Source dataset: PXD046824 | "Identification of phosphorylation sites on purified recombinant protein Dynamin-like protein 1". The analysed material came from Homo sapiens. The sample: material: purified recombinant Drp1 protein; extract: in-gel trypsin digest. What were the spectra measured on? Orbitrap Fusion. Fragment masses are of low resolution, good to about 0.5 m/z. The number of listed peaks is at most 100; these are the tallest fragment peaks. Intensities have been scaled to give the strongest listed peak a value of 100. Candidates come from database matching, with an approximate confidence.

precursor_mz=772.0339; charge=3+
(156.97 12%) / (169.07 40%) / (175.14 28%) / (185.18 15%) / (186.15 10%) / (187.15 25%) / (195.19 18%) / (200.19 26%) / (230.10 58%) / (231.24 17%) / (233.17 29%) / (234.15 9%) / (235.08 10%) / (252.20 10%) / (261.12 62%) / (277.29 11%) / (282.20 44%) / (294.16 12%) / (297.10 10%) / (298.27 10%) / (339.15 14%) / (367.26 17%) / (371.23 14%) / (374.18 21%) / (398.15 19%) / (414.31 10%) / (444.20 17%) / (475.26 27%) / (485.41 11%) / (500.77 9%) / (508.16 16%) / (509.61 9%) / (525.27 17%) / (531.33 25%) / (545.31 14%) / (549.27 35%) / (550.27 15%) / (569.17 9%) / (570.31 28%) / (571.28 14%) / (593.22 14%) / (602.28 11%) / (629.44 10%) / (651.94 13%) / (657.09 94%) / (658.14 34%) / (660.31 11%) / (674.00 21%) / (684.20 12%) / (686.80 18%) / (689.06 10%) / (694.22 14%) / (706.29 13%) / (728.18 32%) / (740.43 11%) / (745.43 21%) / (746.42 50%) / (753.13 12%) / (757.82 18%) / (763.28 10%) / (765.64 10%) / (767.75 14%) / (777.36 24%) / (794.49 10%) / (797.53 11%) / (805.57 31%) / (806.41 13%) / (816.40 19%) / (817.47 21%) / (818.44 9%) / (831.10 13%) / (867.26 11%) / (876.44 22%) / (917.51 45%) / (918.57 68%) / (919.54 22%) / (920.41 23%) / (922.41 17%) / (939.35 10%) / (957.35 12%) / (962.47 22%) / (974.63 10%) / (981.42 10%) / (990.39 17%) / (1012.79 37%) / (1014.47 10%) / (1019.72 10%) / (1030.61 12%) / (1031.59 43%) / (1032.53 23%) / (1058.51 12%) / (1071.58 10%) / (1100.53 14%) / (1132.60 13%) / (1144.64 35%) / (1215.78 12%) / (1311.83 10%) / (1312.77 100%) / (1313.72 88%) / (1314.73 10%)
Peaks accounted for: -
Interpretation: none found
Neutral mass: 2313.080 Da